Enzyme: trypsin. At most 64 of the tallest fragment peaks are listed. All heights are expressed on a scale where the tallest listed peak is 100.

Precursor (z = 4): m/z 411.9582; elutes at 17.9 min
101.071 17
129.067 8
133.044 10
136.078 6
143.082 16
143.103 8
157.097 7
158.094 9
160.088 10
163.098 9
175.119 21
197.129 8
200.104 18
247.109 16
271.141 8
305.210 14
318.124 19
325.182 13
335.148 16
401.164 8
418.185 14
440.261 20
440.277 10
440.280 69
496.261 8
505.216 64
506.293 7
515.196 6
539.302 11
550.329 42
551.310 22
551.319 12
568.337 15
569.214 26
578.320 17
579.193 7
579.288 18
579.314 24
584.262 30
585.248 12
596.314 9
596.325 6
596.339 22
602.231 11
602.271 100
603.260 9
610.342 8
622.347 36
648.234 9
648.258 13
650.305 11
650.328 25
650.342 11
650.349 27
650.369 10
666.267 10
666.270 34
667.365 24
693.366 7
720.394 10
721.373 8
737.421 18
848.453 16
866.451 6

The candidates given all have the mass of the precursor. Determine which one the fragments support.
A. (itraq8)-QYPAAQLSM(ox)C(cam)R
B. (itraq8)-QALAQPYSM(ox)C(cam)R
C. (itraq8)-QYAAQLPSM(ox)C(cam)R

C, that is, (itraq8)-QYAAQLPSM(ox)C(cam)R. Matching b and y ions: 4 for A, 3 for B and 7 for C.

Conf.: 0.99
Explained peaks: 175.119 (y1), 335.148 (y2), 569.214 (y4), 666.270 (y5), 596.339 (b2), 667.365 (b3), 866.451 (b5), 158.094 (y1-NH3), 318.124 (y2-NH3), 418.185 (y3-CH4SO), 505.216 (y4-CH4SO), 602.271 (y5-CH4SO), 648.258 (y5-H2O), 578.320 (b2-H2O), 579.314 (b2-NH3), 650.342 (b3-NH3), 720.394 (b4-H2O), 721.373 (b4-NH3), 848.453 (b5-H2O), 568.337 (a2), 271.141 (int. AAQ), 101.071 (immonium Q), 133.044 (immonium C(cam)), 136.078 (immonium Y), 305.210 (tag ion)